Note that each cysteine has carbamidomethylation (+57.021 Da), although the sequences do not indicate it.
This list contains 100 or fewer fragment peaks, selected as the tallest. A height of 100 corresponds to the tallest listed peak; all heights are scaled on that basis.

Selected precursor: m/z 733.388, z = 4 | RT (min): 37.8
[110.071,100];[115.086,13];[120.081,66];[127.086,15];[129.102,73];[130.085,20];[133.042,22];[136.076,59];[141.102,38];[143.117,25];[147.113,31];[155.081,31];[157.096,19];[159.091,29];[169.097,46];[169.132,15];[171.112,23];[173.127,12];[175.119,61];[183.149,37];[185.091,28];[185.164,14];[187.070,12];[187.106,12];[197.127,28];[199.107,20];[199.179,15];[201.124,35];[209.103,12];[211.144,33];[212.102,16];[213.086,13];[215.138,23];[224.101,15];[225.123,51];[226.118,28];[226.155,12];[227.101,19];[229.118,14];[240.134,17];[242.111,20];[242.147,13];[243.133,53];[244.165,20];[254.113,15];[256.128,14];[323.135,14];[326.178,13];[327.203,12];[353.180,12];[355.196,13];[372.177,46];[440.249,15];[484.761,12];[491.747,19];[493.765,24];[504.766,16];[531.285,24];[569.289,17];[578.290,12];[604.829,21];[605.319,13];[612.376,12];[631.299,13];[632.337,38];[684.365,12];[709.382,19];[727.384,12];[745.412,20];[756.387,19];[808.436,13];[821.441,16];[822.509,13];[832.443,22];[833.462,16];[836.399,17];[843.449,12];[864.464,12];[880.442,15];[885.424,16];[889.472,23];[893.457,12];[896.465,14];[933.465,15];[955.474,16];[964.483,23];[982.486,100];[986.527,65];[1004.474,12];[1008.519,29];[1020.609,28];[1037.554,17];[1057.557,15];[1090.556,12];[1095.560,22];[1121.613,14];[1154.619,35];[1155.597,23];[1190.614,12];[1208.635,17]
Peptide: KLQAHMVAEISPSSSPLPAPGSLTSTPAR (confidence 99%)
Elemental formula: C127H212N36O41S
Theoretical neutral mass: 2929.5331 Da
Bonds covered: 15 of 28
Neutral mass: 2929.523 Da
Order not fixed by the main ion series: K1-M6, P12-L17, S25-A28
Fragment annotation: 110.071 imm. H, 175.119 y1, 224.101 internal PGS-H2O, 226.118 internal APG, 242.111 internal PGS, 326.178 y3-NH3, 355.196 b6++, 440.249 b8++, 484.761 y10-H2O++, 493.765 y10++, 504.766 b9++, 531.285 y5, 569.289 y12-NH3++, 604.829 b11++, 632.337 y6, 709.382 b6, 745.412 y7, 808.436 b7, 832.443 y8, 880.442 b17-NH3++, 889.472 y9, 896.465 y19-H2O++, 964.483 b19-NH3++, 986.527 y10, 1008.519 b9, 1057.557 y11, 1121.613 b10, 1154.619 y12, 1190.614 b11-H2O, 1208.635 b11

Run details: Sample conditions: run type: standard. Acquired with HCD fragmentation. No biological sample was used; the peptides were synthesised.